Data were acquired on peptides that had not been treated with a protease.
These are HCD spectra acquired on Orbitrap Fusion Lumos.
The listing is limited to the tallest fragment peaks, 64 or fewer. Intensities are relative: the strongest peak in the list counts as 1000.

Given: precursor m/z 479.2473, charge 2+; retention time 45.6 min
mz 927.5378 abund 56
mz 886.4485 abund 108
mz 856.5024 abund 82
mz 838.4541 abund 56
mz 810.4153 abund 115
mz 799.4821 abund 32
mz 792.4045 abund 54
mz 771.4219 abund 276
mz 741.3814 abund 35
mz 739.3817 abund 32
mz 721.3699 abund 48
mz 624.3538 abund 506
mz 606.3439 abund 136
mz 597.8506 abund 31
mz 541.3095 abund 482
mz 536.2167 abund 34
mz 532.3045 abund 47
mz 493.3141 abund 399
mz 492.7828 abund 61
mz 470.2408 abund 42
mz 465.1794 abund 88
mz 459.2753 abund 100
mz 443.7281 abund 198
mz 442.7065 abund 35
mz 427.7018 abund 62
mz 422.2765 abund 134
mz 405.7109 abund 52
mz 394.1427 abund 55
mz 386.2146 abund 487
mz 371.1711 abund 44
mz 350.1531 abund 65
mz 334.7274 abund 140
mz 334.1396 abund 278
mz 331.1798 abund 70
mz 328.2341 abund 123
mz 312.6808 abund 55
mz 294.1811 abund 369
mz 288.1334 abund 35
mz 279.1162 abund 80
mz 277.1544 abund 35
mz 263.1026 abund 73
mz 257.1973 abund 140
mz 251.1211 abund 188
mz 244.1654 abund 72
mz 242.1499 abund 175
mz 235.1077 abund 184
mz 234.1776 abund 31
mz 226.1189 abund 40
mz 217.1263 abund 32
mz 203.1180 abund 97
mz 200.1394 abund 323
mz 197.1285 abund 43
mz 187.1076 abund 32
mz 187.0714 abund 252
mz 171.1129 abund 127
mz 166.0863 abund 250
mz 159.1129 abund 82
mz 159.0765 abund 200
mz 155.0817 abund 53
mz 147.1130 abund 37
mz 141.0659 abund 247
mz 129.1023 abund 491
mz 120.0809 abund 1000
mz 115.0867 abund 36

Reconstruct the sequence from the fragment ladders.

The precursor is at m/z 479.2473, its charge is 2+, and its neutral mass is 956.480 Da.

y ions read from the C-terminal end; the starting point is water plus a proton (19.018):
y1 166.0863: +147.0685 = F
y2 294.1811: +128.0948 = K
y3 422.2765: +128.0954 = K
y4 493.3141: +71.0376 = A
y5 624.3538: +131.0397 = M
y6 771.4219: +147.0681 = F
y7 886.4485: +115.0266 = D
Between the last y ion and the whole peptide (MH+): 71.04 = A

The b ladder begins at 1.007 (a proton) and is read from the N-terminus:
b? 187.0714: +186.0641 = a gap consistent with W, or A + D, or E + G
b? 334.1396: +147.0682 = F
b? 465.1794: +131.0398 = M
b? 536.2167: +71.0373 = A
b? 792.4045: +256.1878 = a mass that would fit K + K
Remaining mass between the last b ion and MH+ - H2O: 147.07 = F

The spectrum is assigned to ADFMAKKF, calculated mass 956.479 Da.

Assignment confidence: very strong
Fragment ions: 166.0863 (y1), 294.1811 (y2), 422.2765 (y3), 493.3141 (y4), 624.3538 (y5), 312.6808 (y5^2+), 771.4219 (y6), 386.2146 (y6^2+), 886.4485 (y7), 443.7281 (y7^2+), 187.0714 (b2), 334.1396 (b3), 465.1794 (b4), 536.2167 (b5), 792.4045 (b7), 277.1544 (y2-NH3), 159.0765 (a2), 470.2408 (precursor-H2O^2+), 200.1394 (int. AK), 235.1077 (int. DF-CO), 251.1211 (int. FM-CO), 257.1973 (int. KK), 263.1026 (int. DF), 279.1162 (int. FM), 328.2341 (int. AKK), 331.1798 (int. MAK), 350.1531 (int. FMA), 394.1427 (int. DFM), 459.2753 (int. MAKK), 120.0809 (imm F)